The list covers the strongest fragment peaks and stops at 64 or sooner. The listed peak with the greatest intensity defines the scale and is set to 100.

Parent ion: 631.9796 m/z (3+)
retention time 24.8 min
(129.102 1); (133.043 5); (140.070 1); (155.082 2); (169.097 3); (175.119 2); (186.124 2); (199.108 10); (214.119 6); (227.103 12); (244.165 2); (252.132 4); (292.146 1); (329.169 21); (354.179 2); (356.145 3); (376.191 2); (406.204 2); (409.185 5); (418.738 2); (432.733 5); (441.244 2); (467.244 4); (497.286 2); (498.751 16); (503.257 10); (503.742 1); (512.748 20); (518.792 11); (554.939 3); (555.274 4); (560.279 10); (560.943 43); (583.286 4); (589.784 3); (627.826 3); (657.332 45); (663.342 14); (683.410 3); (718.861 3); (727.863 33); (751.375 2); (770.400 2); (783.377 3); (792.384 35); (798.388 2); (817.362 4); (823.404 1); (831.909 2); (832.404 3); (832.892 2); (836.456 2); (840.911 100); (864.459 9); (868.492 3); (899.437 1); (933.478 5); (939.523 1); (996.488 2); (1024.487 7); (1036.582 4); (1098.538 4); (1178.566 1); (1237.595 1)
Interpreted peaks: 175.119 [y1]; 406.204 [y4]; 503.257 [y5]; 252.132 [y5 2+]; 560.279 [y6]; 657.332 [y7]; 329.169 [y7 2+]; 817.362 [y8]; 409.185 [y8 2+]; 1098.538 [y11]; 627.826 [y12 2+]; 663.342 [y13 2+]; 727.863 [y14 2+]; 792.384 [y15 2+]; 840.911 [y16 2+]; 560.943 [y16 3+]; 214.119 [b3]; 1237.595 [b12]; 718.861 [y14-H2O 2+]; 783.377 [y15-H2O 2+]; 831.909 [y16-H2O 2+]; 832.404 [y16-NH3 2+]; 186.124 [a3]; 155.082 [int(PG)]; 169.097 [int(PA)]; 199.108 [int(PE-CO)]; 227.103 [int(PE)]; 356.145 [int(PEE)]; 583.286 [int(PEEAR)]; 133.043 [C(cam) immonium]
Proposed peptide: GGVPEEARPALC(cam)PGPSGSR [0.99]
PTMs: carbamidomethylation on C12; Monoisotopic mass: 1892.9163 Da; Error: +0.4 ppm; Precursor neutral mass: 1892.917 Da; Stretches of unproven order: G1-V3, P9-L11, S16-S18

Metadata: Fragmented by HCD. The sample consists of synthetic peptides.